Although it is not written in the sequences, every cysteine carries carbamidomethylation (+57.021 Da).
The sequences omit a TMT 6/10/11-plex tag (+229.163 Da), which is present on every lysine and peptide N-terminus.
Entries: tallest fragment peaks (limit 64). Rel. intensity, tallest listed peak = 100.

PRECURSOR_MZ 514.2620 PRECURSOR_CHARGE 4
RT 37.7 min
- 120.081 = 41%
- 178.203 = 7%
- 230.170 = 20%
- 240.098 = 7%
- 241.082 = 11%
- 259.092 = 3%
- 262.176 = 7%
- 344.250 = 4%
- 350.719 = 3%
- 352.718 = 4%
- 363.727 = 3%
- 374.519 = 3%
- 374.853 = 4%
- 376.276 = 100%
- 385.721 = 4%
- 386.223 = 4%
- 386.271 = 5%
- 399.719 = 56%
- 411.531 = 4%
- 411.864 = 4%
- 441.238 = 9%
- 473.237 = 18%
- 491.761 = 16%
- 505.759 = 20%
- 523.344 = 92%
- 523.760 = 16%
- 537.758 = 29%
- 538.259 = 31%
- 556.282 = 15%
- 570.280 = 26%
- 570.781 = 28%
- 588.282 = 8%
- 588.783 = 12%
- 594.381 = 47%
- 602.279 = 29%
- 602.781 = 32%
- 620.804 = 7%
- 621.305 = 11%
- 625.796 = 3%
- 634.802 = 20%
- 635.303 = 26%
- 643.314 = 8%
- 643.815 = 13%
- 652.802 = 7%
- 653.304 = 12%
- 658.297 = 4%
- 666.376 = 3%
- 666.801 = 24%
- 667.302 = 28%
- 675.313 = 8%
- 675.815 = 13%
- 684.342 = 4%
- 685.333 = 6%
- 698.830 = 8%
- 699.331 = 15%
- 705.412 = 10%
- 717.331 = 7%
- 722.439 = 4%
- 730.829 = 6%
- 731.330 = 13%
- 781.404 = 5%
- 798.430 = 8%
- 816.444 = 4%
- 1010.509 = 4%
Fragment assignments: 120.081: immonium F, 230.170: whole tag, 241.082: int EE-H2O, 259.092: int EE, 262.176: y2++, 376.276: y1, 386.271: b1, 399.719: b5++, 473.237: b6++, 523.344: y2, 537.758: b7++, 538.259: b7++ M+1, 594.381: y3, 602.279: b8++, 602.781: b8++ M+1, 666.376: b4-NH3, 666.801: b9++, 667.302: b9++ M+1, 705.412: y4-NH3, 722.439: y4, 730.829: b10++, 781.404: b5-NH3, 798.430: b5, 1010.509: b7-CH4SO
Candidate peptides:
- RPAEDM(ox)EEEQAFK: firm
Modifications: oxidation on M6; Explained intensity: 61%; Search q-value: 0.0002

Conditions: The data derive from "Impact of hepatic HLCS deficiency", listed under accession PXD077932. Sampled organism(s): Mus musculus. Sample conditions: run type: fraction series; material: liver; genotype: Hlcs floxed; time: 24 h fasted; tmt mix: eGFP-injected control and iCre-injected Hlcs liver knockout; fraction: 24. Proteins were digested with trypsin. Instrument and fragmentation method: Orbitrap Fusion Lumos, HCD.